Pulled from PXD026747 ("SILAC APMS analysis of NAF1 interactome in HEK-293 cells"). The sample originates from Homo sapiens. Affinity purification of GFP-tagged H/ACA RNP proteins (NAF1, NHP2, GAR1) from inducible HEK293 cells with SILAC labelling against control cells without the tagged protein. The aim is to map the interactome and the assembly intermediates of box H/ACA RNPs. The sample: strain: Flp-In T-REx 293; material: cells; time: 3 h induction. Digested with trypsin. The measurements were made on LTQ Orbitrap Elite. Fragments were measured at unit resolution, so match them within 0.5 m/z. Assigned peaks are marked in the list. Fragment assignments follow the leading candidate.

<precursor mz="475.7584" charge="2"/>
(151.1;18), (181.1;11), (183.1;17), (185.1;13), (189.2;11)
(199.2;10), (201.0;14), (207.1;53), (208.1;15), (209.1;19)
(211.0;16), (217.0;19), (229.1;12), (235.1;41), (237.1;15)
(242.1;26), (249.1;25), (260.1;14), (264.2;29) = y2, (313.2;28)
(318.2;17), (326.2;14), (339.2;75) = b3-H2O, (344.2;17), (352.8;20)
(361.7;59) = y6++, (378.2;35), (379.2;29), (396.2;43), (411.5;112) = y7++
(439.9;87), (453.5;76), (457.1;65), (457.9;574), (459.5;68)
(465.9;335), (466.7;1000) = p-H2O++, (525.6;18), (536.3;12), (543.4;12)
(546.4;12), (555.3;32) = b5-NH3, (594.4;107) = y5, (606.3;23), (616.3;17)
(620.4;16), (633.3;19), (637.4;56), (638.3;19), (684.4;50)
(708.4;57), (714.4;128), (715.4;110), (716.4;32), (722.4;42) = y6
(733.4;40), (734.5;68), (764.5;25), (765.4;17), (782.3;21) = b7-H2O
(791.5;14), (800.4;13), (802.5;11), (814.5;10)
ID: EVQTNDLK[Label:2H(4)] - firm
Mods: a SILAC label on K8
Molecular formula: C39H63[2H]4N11O16
Monoisotopic mass: 949.5018 Da
Mass error: +0.4 ppm
Measured neutral mass: 949.502 Da
Residues whose order the peaks leave open: T4-D6, L7-K8